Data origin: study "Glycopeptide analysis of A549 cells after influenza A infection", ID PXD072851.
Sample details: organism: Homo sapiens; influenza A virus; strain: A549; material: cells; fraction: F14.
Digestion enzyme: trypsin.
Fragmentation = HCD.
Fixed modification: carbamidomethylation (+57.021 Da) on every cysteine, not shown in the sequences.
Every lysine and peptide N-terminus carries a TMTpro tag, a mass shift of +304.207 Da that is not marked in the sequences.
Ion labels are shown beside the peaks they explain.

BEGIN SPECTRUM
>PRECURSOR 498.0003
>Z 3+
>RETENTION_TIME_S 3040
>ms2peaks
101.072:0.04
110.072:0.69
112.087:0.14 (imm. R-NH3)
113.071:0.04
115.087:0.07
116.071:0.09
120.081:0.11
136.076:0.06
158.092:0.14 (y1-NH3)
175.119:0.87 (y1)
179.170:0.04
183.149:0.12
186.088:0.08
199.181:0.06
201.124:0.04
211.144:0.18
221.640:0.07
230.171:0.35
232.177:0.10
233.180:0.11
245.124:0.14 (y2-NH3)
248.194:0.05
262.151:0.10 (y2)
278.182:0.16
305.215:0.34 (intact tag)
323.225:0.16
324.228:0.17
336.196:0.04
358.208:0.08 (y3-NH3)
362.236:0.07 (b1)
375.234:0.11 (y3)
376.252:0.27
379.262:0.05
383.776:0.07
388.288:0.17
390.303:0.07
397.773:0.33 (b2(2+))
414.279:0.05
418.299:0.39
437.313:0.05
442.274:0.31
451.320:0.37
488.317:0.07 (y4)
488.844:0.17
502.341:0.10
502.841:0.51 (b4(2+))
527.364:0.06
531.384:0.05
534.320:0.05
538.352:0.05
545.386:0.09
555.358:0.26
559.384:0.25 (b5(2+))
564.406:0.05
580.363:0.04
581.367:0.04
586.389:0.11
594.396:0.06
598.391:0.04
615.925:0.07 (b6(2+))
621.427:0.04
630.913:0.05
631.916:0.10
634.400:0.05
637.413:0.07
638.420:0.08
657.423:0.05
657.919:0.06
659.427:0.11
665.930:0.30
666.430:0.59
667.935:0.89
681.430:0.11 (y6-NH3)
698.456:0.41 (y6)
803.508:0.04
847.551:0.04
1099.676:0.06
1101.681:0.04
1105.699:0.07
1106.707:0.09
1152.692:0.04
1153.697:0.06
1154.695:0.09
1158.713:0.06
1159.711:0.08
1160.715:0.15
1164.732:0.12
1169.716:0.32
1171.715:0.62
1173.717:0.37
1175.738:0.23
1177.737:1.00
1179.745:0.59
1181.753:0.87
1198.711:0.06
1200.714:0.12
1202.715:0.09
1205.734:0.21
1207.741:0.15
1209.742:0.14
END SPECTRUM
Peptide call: GKPLILSR 0.99
Elemental formula: C56[13C]14H124N14[15N]4O16
Theoretical neutral mass: 1490.9794 Da
Explained intensity: 21%
Bond coverage: 6 of 7
Protein: MAX gene-associated protein (MGA, Q8IWI9)
Neutral mass: 1490.979 Da
Residues whose order the peaks leave open: P3-L4